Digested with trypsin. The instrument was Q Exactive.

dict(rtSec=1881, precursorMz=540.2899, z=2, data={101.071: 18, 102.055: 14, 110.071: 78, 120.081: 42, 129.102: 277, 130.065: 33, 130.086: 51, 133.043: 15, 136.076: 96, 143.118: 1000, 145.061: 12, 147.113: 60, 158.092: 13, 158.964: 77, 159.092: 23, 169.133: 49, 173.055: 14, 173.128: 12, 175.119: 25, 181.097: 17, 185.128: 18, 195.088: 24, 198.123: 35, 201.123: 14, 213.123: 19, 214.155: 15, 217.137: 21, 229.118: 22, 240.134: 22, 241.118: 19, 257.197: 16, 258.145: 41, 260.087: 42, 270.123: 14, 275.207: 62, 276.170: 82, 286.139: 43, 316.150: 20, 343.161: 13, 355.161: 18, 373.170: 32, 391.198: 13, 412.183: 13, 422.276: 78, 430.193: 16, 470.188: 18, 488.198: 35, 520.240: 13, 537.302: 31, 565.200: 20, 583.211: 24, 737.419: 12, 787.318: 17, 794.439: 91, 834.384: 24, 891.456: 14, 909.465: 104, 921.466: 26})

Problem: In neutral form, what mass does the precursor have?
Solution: Neutral mass = 2 × (m/z − 1.00728) = 1078.565 Da.

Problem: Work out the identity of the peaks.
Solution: 143.118 (a1); 129.102 (y1-H2O); 909.465 (y8); 794.439 (y7); 276.170 (internal FK); 422.276 (y3); 275.207 (y2); 147.113 (y1); 130.086 (y1-NH3); 286.139 (b2); 120.081 (F immonium); 260.087 (internal DGS); 258.145 (a2); 373.170 (internal DGSL); 537.302 (y4); 229.118 (internal LD); 316.150 (internal SLD); 257.197 (y2-H2O); 430.193 (b4); 173.055 (internal DG); 891.456 (y8-H2O); 201.123 (internal SL); 391.198 (internal DFK); 412.183 (b4-H2O); 343.161 (b3); 173.128 (internal SL-CO); 145.061 (internal GS); 737.419 (y6)

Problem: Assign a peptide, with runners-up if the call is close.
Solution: (cam)-IDGSLDFKK - fairly confident, 90%

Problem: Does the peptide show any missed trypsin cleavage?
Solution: It contains 1, located after K8.